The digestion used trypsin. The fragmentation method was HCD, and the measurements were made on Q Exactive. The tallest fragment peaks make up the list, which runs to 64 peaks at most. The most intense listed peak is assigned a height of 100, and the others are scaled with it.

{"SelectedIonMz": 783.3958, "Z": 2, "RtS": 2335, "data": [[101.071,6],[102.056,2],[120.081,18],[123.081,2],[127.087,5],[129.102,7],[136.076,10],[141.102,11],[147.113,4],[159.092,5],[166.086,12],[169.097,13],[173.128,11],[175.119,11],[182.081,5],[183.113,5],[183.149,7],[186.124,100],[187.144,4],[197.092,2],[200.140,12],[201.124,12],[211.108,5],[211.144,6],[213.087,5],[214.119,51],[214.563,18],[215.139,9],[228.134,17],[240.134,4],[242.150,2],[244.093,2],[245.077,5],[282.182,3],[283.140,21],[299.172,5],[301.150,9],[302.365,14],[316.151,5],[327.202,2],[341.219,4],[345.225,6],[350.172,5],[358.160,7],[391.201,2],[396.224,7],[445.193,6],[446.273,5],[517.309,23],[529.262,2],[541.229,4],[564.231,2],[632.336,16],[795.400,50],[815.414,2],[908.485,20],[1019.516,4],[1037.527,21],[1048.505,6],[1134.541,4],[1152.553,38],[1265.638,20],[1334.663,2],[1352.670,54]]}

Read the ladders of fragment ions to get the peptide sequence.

Given a precursor m/z of 783.3958 and a charge of 2+, the neutral mass equals 1564.777 Da.

y ions, from the C-terminus, starting at water plus a proton (19.018):
y1 175.119: +156.101 = R
y3 345.225: +170.106 = a gap that could be A + V, or G + L/I
y4 446.273: +101.048 = T
y5 517.309: +71.036 = A
y6 632.336: +115.027 = D
y7 795.400: +163.064 = Y
y8 908.485: +113.085 = L/I
y9 1037.527: +129.042 = E
y10 1152.553: +115.026 = D
y11 1265.638: +113.085 = L/I
y12 1352.670: +87.032 = S
Whole peptide (MH+) minus the last y ion: 213.11 = a gap that could be G + R, or N + V

For the b series, read from the N-terminus and start from a proton (1.007):
b2 214.119: +213.112 = a gap that could be G + R, or N + V
b3 301.150: +87.031 = S
b5 529.262: +228.112 = a gap that could be D + L/I, or E + V, or M + P

That gives [213.112 Da]SLDELYDAT[170.106 Da]R; these steps do not settle the rest. Read L as L or I.

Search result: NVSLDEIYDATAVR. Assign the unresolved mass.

- NV: calculated 213.111, observed 213.112
- AV: calculated 170.106, observed 170.106
Its calculated mass is 1564.773 Da, and the precursor gives 1564.777.

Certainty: 0.99
Ions assigned: 175.12 [y1], 345.23 [y3], 446.27 [y4], 517.31 [y5], 632.34 [y6], 795.40 [y7], 908.49 [y8], 1037.53 [y9], 1152.55 [y10], 1265.64 [y11], 1352.67 [y12], 214.12 [b2], 301.15 [b3], 529.26 [b5], 1019.52 [y9-H2O], 1134.54 [y10-H2O], 1334.66 [y12-H2O], 197.09 [b2-NH3], 283.14 [b3-H2O], 396.22 [b4-H2O], 186.12 [a2], 173.13 [internal SL-CO], 183.11 [internal SL-H2O], 201.12 [internal SL], 245.08 [internal DE], 316.15 [internal SLD], 358.16 [internal LDE], 445.19 [internal SLDE], 102.06 [imm. E], 136.08 [imm. Y]